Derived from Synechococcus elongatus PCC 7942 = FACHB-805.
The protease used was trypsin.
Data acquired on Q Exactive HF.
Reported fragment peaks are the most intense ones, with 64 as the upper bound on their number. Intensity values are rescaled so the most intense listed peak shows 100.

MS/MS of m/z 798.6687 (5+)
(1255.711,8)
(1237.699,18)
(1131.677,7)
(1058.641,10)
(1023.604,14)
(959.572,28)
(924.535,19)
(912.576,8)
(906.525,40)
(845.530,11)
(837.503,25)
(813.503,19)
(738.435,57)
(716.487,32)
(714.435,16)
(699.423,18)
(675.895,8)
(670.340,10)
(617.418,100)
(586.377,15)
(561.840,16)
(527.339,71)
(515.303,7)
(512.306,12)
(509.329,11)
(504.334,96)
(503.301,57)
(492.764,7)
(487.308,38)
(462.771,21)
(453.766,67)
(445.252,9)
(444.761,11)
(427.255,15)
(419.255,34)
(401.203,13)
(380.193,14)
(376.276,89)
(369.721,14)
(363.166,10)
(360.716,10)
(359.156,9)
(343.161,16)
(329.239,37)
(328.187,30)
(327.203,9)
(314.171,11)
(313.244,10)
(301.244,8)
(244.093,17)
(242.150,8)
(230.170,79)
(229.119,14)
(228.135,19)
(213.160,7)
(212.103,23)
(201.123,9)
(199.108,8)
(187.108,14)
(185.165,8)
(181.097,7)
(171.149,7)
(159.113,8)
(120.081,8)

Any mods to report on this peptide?
Yes, it is modified: a TMT 6/10/11-plex tag on the N-terminus, a TMT 6/10/11-plex tag on K17 and a TMT 6/10/11-plex tag on K30.

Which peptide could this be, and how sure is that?
[TMT6plex]-VPTPNVSVVDLVVQVEK[TMT6plex]PTITEQVNEVLQK[TMT6plex] [99%]

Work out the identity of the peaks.
159.113 → internal-VS-CO
181.097 → internal-PT-H2O
185.165 → internal-LV-CO
187.108 → internal-VS
199.108 → internal-PT
201.123 → internal-DL-CO
212.103 → internal-PN
213.160 → internal-LV
228.135 → internal-VQ
229.119 → internal-DL
230.170 → intact tag
242.150 → internal-LQ
244.093 → internal-NE
301.244 → a1
314.171 → internal-VVD
327.203 → internal-VVQ
328.187 → internal-VDL
329.239 → b1
343.161 → internal-VNE
359.156 → internal-TEQ
376.276 → y1
401.203 → internal-SVVD
427.255 → internal-VVDL
487.308 → y2-NH3
504.334 → y2
509.329 → b3-H2O
527.339 → b3
586.377 → internal-VEK[TMT6plex]
617.418 → y3
670.340 → internal-PTITEQ
714.435 → internal-QVEK[TMT6plex]
716.487 → y4
738.435 → b5
837.503 → b6
845.530 → y5
906.525 → b7-H2O
924.535 → b7
959.572 → y6
1023.604 → b8
1058.641 → y7
1131.677 → b17++
1237.699 → b10

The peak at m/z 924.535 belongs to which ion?
m/z: 924.535 | Ion: b7 | Description: the first 7 residues (VPTPNVS), charge 1+